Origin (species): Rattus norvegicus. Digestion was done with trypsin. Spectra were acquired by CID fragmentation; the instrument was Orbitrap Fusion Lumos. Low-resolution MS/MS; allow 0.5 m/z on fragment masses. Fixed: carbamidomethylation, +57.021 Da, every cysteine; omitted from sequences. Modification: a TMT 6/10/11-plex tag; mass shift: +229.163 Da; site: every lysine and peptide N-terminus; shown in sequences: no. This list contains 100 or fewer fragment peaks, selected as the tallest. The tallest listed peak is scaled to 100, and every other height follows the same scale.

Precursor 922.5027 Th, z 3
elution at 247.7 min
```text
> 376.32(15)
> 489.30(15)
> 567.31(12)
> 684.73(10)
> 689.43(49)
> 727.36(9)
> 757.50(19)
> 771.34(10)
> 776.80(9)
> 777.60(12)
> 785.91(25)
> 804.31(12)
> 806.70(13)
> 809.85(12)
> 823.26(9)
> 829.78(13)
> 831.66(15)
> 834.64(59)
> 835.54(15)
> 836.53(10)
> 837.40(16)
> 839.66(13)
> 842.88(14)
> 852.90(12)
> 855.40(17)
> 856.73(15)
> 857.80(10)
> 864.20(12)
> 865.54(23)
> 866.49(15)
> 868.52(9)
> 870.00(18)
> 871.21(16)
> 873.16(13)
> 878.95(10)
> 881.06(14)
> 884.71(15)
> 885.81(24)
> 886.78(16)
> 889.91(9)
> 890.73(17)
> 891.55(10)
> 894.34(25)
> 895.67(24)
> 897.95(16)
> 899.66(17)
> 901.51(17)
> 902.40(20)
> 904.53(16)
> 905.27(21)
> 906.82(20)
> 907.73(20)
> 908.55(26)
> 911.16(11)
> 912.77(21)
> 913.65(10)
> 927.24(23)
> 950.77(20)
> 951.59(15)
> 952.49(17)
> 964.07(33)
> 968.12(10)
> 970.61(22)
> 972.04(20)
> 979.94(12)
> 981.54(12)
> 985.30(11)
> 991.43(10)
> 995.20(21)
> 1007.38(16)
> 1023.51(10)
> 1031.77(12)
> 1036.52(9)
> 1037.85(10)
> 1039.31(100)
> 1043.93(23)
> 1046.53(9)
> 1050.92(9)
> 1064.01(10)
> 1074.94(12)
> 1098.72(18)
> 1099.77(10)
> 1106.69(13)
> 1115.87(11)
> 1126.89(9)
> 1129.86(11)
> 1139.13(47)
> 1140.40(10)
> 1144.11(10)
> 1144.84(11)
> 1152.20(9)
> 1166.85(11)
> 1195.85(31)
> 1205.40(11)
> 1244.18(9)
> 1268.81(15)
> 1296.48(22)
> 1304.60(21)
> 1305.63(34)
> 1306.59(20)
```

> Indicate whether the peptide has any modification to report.
None to report.

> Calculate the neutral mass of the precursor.
By the relation M = (m/z − 1.00728) × 3, M is 2764.486 Da.

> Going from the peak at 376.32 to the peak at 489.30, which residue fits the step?
Here the gap is 112.98, a match for leucine or isoleucine (L/I) with its residue mass of 113.08.

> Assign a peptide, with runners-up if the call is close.
SYSIWESIKDFFDAEIK, probability 0.99

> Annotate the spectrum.
376.32 -> y(1) | 489.30 -> y(2) | 567.31 -> b(3) | 689.43 -> y(4) | 785.91 -> y(9) 2+ | 804.31 -> y(5) | 834.64 -> b(10) 2+ | 950.77 -> y(12) 2+ | 981.54 -> b(12) 2+ | 1039.31 -> b(13) 2+ | 1098.72 -> y(7) | 1099.77 -> y(7) iso1 | 1139.13 -> b(15) 2+ | 1195.85 -> b(16) 2+

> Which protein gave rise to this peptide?
Bifunctional glutamate/proline--tRNA ligase (Eprs1, A0A8I6GJ92), residues 1060 to 1076 (shared; other genes: 1).

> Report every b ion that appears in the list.
b3, b10, b12, b13, b15 and b16.